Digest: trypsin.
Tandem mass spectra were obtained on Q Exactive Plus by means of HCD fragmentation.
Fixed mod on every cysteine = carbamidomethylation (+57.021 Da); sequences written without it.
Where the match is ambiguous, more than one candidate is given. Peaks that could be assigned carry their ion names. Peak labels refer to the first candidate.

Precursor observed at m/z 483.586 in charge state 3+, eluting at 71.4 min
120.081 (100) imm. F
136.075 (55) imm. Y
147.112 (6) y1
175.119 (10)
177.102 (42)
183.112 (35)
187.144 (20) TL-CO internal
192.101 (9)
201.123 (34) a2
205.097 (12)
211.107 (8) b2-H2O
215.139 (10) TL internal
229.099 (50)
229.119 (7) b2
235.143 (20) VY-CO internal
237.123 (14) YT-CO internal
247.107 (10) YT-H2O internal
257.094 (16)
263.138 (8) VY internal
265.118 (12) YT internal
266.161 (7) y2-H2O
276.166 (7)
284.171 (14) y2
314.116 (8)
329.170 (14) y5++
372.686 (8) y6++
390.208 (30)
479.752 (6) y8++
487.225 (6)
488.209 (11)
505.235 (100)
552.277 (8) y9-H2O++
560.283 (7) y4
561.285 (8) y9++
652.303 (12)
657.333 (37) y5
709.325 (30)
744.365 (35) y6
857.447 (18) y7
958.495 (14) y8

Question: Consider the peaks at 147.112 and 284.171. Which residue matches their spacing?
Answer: The step is 137.059; histidine (H) has residue mass 137.059 and matches it.

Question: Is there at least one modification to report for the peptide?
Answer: None to report.

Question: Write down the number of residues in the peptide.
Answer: 12 amino acid residues.

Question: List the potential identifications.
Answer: EVVYTLSPFEHK
Conf.: 99%